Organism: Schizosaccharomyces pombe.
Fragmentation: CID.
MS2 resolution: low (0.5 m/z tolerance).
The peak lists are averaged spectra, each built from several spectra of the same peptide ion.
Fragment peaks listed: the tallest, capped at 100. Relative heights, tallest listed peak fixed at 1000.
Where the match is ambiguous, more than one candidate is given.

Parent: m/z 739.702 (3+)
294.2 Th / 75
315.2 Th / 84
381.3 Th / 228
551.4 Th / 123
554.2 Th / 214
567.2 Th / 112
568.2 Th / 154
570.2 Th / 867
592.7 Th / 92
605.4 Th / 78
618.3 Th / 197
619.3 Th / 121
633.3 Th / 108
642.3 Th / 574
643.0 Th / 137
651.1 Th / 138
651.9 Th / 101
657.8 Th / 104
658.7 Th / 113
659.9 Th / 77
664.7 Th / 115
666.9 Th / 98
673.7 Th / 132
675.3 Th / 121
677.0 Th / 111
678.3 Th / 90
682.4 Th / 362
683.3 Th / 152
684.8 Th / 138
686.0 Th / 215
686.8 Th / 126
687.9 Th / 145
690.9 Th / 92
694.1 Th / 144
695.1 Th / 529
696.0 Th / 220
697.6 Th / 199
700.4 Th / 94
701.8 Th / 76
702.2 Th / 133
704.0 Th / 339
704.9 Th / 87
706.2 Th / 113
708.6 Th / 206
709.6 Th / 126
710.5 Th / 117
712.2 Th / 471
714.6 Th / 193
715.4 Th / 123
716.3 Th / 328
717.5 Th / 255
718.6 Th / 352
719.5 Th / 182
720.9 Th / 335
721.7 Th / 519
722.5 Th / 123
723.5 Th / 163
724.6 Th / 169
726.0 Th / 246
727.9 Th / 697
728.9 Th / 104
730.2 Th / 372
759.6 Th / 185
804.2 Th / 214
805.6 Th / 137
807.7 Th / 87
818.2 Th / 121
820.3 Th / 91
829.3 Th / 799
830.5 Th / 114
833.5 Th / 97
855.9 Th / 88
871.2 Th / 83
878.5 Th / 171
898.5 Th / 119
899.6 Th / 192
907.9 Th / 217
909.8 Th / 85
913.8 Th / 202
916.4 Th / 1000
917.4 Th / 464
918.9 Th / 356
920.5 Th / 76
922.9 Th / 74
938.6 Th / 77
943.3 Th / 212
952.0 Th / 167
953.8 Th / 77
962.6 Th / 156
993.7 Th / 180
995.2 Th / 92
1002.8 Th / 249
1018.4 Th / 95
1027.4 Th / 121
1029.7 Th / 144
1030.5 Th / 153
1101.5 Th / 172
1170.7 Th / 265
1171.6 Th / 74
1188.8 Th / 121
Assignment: GGVTSSSLEVLASLSFDDASFK - high, 99%
Modified residues: none
Molecular formula: C97H153N23O36
Calculated mass: 2216.0849 Da
Matched intensity: 24%
Organism: Schizosaccharomyces pombe
Order not fixed by the main ion series: G1-V3, S5-E9, V10-L11, S13-L14, D18-A19, F21-K22
Annotated peaks:
- 294.2: y2
- 315.2: b4
- 381.3: y3
- 551.4: b12^2
- 567.2: y5
- 682.4: y6
- 683.3: y6 M+1
- 695.1: b15^2
- 700.4: y13^2
- 829.3: y7
- 916.4: y8
- 918.9: b19^2
- 952.0: y18^2
- 962.6: b20^2
- 1002.8: y19^2
- 1030.5: b11
- 1101.5: b12